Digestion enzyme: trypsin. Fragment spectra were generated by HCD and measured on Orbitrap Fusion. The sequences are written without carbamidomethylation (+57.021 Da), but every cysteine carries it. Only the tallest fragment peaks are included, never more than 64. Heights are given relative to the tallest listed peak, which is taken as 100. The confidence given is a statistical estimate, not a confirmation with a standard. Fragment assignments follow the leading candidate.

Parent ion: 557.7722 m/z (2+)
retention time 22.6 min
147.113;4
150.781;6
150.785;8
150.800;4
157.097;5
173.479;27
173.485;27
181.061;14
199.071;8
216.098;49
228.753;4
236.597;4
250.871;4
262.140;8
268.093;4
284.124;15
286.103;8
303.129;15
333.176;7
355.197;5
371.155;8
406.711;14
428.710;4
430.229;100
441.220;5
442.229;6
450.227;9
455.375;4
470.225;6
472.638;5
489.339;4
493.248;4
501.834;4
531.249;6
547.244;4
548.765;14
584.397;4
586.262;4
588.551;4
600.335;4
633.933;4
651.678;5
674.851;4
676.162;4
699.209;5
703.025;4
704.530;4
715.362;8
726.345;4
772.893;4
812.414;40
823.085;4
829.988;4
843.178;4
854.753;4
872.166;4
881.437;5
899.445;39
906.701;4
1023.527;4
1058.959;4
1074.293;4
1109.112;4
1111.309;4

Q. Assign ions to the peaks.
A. 147.113: y1, 262.140: y2, 333.176: y3, 430.229: y4, 600.335: y6, 715.362: y7, 812.414: y8, 406.711: y8²⁺, 899.445: y9, 450.227: y9²⁺, 216.098: b2, 303.129: b3, 881.437: y9-H2O, 441.220: y9-H2O²⁺, 199.071: b2-NH3, 286.103: b3-NH3, 548.765: prec-H2O²⁺, 284.124: int. PDA, 371.155: int. SPDA

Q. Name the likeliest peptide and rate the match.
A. SQSPDAVPADK (99%)

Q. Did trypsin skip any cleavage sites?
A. The peptide contains none.

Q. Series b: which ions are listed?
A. b2 and b3.

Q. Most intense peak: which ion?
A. m/z 430.229 represents y4, namely the last 4 residues (PADK), charge 1+.